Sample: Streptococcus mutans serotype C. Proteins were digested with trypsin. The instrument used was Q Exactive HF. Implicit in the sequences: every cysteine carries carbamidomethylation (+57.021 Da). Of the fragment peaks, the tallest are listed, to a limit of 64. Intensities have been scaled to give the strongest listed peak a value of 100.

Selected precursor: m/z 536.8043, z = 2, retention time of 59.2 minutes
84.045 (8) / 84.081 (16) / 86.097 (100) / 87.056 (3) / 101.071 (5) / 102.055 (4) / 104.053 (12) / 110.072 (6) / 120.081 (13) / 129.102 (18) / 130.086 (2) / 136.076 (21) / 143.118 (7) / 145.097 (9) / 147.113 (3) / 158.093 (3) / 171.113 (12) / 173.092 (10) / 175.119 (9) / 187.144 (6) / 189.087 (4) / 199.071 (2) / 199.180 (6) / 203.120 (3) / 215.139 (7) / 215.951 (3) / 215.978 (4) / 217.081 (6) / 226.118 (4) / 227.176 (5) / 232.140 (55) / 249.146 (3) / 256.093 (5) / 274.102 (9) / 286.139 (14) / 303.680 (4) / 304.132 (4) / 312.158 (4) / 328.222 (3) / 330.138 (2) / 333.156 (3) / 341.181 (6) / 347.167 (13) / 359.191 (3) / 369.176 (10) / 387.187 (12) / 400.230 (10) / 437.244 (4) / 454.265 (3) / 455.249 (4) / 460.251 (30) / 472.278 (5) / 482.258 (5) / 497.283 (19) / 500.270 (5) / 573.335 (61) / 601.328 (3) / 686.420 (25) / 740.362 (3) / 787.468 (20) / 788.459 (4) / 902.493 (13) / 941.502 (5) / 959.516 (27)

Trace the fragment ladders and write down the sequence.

Precursor (2+) at m/z 536.8043: neutral mass 1071.594 Da.

In the y series, reading runs from the C-terminus and begins at water plus a proton (19.018):
y1 175.119: +156.101 = R
y2 232.140: +57.021 = G
y3 347.167: +115.027 = D
y4 460.251: +113.084 = L/I
y5 573.335: +113.084 = L/I
y6 686.420: +113.085 = L/I
y7 787.468: +101.048 = T
y8 902.493: +115.025 = D
y9 959.516: +57.023 = G
What is left from the last y ion to MH+: 113.09 = L/I

b ions in order from the N-terminus, measured from a proton (1.007):
b2 171.113: +170.106 = maybe A + V, or G + L/I; order not shown
b3 286.139: +115.026 = D
b4 387.187: +101.048 = T
b5 500.270: +113.083 = L/I

The peptide matched here is LGDTLLIDGR; its mass is calculated as 1071.592 Da. These steps cannot tell L from I.

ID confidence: almost certain
Peak assignments: Imm-L/I = 86.10, y5 = 573.34, y2 = 232.14, y4 = 460.25, y9 = 959.52, y6 = 686.42, y7 = 787.47, b3 = 286.14, y8 = 902.49, y3 = 347.17, b2 = 171.11, b4 = 387.19, b4-18 = 369.18, int. GDT = 274.10, y1 = 175.12, a2 = 143.12, int. TL = 215.14, int. TL-28 = 187.14, int. DT = 217.08, int. LL-28 = 199.18, b5 = 500.27, y9-18 = 941.50, a5 = 472.28, int. GDT-18 = 256.09, b5-18 = 482.26, int. LL = 227.18, int. DT-28 = 189.09, y1-17 = 158.09, int. TLL = 328.22, a4 = 359.19, y3-17 = 330.14, int. DT-18 = 199.07